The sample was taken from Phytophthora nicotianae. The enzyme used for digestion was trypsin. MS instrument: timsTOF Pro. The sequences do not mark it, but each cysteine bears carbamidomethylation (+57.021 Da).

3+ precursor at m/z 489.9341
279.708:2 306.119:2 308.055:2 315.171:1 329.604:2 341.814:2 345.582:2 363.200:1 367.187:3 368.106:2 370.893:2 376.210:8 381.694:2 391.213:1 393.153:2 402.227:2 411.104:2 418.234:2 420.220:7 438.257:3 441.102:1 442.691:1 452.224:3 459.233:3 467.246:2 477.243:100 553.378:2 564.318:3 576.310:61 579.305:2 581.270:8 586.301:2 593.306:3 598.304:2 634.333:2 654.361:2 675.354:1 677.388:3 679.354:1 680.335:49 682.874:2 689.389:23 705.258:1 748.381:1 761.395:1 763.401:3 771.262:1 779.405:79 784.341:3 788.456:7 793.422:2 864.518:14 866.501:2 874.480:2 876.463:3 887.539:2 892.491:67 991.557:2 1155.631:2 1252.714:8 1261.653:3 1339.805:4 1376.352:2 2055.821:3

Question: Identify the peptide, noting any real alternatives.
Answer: SQVHEVVLVGGSTR [99%]

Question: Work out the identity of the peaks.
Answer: {"315.171": "b3", "363.200": "y3", "381.694": "b7-17^2+", "420.220": "y4", "452.224": "b4", "459.233": "y5-18", "477.243": "y5", "576.310": "y6", "581.270": "b5", "680.335": "b6", "689.389": "y7", "761.395": "b7-18", "779.405": "b7", "788.456": "y8", "874.480": "b8-18", "887.539": "y9", "892.491": "b8", "991.557": "b9", "1252.714": "y12"}

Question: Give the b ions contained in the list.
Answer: b3, b4, b5, b6, b7, b8 and b9.

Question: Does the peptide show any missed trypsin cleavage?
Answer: None present.

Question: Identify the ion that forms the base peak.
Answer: You are looking at y5 at m/z 477.243, which corresponds to the last 5 residues (GGSTR), charge 1+.